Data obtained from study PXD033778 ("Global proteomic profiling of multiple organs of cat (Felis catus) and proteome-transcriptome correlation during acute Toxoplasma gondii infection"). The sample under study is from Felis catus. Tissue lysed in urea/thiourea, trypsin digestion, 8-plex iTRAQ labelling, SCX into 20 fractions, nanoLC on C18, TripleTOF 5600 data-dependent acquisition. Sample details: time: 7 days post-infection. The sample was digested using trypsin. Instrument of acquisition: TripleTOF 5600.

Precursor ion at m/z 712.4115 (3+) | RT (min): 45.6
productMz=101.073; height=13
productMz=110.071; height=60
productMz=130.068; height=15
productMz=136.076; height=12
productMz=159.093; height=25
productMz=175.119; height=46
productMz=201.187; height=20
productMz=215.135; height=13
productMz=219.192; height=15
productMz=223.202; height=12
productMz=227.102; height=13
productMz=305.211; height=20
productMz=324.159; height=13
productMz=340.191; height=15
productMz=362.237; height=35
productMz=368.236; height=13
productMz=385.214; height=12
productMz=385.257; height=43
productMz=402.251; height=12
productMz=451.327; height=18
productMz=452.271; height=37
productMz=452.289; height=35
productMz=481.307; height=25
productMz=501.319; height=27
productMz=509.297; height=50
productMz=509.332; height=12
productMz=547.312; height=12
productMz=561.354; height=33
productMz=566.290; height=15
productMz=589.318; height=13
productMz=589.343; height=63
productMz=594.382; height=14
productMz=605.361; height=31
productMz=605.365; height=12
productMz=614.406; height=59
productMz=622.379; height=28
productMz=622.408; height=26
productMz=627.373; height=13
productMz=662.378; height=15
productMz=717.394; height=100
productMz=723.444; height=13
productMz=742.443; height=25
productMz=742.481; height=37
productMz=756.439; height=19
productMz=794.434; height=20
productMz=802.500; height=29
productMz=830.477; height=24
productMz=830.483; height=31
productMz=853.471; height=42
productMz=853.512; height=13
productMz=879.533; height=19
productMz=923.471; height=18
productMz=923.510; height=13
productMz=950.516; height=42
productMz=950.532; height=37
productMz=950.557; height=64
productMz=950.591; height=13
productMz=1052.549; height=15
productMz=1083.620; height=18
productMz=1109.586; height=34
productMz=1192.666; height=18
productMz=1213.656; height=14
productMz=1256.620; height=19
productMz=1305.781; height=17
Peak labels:
  175.119 y1
  385.257 y3
  627.373 y5
  756.439 y6
  853.471 y7
  950.532 y8
  1192.666 y10
  452.289 b1
  589.343 b2
  717.394 b3
  830.483 b4
  368.236 y3-17
  561.354 a2
  110.071 imm H
  305.211 whole tag
What it could be:
* (itraq8)-FHQLLLEPPELEPLR: very strong
PTMs: an iTRAQ 8-plex tag on the N-terminus
Molecular formula: C93[13C]7H159N24[15N]O26
Calculated mass: 2134.2093 Da
Precursor error: +1.6 ppm
Cleavages seen: 11 of 14
Protein match: Protein phosphatase 6 regulatory subunit 1 (PPP6R1, A0ABI8AR28)
Protein positions: 443-457
Protein's organism: Felis catus
Stretches of unproven order: L6-E7, L11-E12, P13-L14